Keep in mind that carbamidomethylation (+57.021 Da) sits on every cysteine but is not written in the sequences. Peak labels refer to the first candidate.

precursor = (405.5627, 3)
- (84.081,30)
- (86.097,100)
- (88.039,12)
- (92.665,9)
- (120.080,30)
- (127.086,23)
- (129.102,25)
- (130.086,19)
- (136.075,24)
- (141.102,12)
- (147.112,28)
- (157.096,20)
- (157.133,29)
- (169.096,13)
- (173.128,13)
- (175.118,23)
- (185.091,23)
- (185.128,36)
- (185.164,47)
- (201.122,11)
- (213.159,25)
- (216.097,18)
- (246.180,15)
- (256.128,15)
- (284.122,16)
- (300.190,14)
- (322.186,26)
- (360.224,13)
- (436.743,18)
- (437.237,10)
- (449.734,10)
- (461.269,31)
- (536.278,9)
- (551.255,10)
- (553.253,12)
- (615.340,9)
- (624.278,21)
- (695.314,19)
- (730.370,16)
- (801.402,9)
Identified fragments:
- 147.112: y1
- 246.180: y2
- 360.224: y3
- 461.269: y4
- 213.159: b2
- 300.190: b3
- 129.102: y1-H2O
- 130.086: y1-NH3
- 615.340: y5-NH3
- 730.370: y6-NH3
- 801.402: y7-NH3
- 449.734: y8-NH3++
- 185.164: a2
- 256.128: int. SPA
- 284.122: int. PAD
- 84.081: imm K-NH3
- 86.097: imm L/I
- 88.039: imm D
Leading candidate: VLSPADK[+43.0058]TNVK
Match confidence: 90%
Theoretical neutral mass: 1213.6667 Da
Error: -0.3 ppm
Intensity explained: 51%
Bonds covered: 6 of 10
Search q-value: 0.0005
Species: Homo sapiens
Precursor neutral mass: 1213.666 Da
Order taken from the database: V1-L2, P4-K7

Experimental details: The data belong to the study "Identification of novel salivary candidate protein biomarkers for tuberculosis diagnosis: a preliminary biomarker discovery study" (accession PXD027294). Material from Homo sapiens was analysed. Conditions of this sample: material: saliva. The proteins had been digested by trypsin. Instrument used: Q Exactive. Fragmentation used: HCD.